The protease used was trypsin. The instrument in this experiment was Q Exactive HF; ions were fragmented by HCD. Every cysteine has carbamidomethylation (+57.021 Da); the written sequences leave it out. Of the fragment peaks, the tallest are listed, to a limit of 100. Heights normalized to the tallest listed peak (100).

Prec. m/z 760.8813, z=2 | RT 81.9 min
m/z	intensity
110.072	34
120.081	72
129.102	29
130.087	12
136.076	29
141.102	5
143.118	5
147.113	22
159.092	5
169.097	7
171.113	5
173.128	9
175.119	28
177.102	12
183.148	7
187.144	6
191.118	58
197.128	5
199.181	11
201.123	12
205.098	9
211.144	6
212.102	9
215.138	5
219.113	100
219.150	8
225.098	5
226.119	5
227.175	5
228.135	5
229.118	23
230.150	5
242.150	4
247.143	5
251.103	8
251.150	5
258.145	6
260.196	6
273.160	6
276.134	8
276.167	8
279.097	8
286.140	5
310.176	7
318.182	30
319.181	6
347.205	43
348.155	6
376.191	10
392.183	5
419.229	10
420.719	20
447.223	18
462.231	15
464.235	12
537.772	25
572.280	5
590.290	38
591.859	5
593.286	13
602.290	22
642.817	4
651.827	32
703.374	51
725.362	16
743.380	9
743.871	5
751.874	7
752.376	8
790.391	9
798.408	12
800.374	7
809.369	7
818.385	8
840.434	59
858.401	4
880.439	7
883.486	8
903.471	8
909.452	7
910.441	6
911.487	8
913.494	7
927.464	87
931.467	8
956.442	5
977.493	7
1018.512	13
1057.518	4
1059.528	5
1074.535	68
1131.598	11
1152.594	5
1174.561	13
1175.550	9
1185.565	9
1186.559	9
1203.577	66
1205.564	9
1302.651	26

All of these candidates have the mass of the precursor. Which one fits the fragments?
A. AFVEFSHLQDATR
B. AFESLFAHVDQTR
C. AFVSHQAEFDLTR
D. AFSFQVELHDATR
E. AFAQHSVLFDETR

Option A. Totals of matched b and y ions: 24 for A, 7 for B, 9 for C, 11 for D and 6 for E.

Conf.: 0.99
Fragment assignments: 110.072 (imm H) | 120.081 (imm F) | 175.119 (y1) | 191.118 (a2) | 201.123 (VE-CO internal) | 219.113 (b2) | 219.150 (FV-CO internal) | 225.098 (SH internal) | 229.118 (VE internal) | 242.150 (LQ internal) | 247.143 (FV internal) | 251.150 (HL internal) | 276.167 (y2) | 318.182 (b3) | 347.205 (y3) | 419.229 (a4) | 420.719 (y7^2) | 447.223 (b4) | 462.231 (y4) | 464.235 (y8^2) | 537.772 (y9^2) | 572.280 (y5-H2O) | 590.290 (y5) | 593.286 (y10-H2O^2) | 602.290 (y10^2) | 642.817 (y11-H2O^2) | 651.827 (y11^2) | 703.374 (y6) | 725.362 (y12^2) | 751.874 (prec-H2O^2) | 752.376 (prec-H2O^2 13C) | 790.391 (a7) | 800.374 (b7-H2O) | 818.385 (b7) | 840.434 (y7) | 903.471 (a8) | 909.452 (y8-H2O) | 910.441 (y8-NH3) | 927.464 (y8) | 931.467 (b8) | 1057.518 (y9-NH3) | 1059.528 (b9) | 1074.535 (y9) | 1174.561 (b10) | 1185.565 (y10-H2O) | 1186.559 (y10-NH3) | 1203.577 (y10) | 1302.651 (y11)